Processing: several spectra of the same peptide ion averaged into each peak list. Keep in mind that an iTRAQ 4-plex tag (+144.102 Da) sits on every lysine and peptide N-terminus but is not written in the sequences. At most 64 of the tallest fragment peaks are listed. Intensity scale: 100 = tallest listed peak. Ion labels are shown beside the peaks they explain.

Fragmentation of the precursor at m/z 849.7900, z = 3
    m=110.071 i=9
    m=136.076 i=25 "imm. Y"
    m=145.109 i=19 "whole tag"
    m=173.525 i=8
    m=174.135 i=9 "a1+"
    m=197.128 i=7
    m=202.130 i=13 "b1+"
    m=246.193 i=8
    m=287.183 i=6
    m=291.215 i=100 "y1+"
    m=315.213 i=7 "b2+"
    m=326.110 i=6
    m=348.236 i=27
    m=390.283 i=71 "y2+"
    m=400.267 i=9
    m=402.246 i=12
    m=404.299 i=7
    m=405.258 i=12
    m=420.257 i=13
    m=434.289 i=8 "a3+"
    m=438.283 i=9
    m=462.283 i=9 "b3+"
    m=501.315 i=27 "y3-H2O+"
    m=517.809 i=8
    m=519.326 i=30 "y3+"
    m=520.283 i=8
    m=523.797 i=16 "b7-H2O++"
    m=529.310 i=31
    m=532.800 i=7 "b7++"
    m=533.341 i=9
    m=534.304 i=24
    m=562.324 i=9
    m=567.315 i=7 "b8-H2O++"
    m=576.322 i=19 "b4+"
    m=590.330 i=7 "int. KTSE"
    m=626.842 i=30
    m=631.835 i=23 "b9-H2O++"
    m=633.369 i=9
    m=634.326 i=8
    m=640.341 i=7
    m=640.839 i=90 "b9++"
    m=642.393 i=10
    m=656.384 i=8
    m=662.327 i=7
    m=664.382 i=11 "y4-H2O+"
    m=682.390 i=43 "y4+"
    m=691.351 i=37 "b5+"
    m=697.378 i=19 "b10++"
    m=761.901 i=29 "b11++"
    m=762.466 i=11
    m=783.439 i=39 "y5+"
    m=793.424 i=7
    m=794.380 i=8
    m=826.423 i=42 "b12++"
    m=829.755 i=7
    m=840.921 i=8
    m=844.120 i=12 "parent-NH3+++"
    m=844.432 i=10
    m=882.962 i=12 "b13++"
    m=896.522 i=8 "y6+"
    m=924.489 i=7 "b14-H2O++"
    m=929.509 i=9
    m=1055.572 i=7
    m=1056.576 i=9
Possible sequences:
* GIFNDKTSEIEELTYEVK [firm, 99%]
Mods: only the fixed ones
Chemical formula: C106[13C]9H183N24[15N]3O37
Theoretical neutral mass: 2546.3481 Da
Intensity explained: 67%
Order not fixed by the main ion series: K6-T7, S8-E9

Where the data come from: Organism(s): Plasmodium falciparum. Precursors were fragmented using HCD.